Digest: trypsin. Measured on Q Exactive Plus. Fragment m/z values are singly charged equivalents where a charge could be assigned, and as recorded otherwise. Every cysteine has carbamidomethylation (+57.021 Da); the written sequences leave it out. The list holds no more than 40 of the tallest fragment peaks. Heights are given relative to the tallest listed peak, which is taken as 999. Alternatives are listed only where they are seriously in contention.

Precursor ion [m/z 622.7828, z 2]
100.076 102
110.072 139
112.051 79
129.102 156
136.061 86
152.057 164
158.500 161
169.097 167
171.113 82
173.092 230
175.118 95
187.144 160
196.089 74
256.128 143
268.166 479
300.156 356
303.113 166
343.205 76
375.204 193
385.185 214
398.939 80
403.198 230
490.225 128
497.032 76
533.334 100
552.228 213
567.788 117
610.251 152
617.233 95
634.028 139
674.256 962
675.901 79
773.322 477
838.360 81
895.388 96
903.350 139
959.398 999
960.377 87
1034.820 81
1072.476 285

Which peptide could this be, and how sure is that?
ATLGEVGNAEHM[Oxidation]
ID confidence: 98%
Next best: -

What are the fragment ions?
110.072 Imm-H | 171.113 internal-LG | 173.092 b(2) | 268.166 b(3)-18 | 300.156 internal-LGE | 303.113 y(2) | 617.233 y(5) | 674.256 y(6) | 773.322 y(7) | 895.388 y(9)-64 | 959.398 y(9) | 1072.476 y(10)

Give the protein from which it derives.
Large ribosomal subunit protein uL2 (rplB, P60424), residues 190 to 201.

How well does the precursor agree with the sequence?
Taking 622.7824 as the calculated m/z, the error equals +0.6 ppm.

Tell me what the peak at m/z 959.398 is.
m/z 959.398 is identified as y(9), representing the last 9 residues (GEVGNAEHM), charge 1+.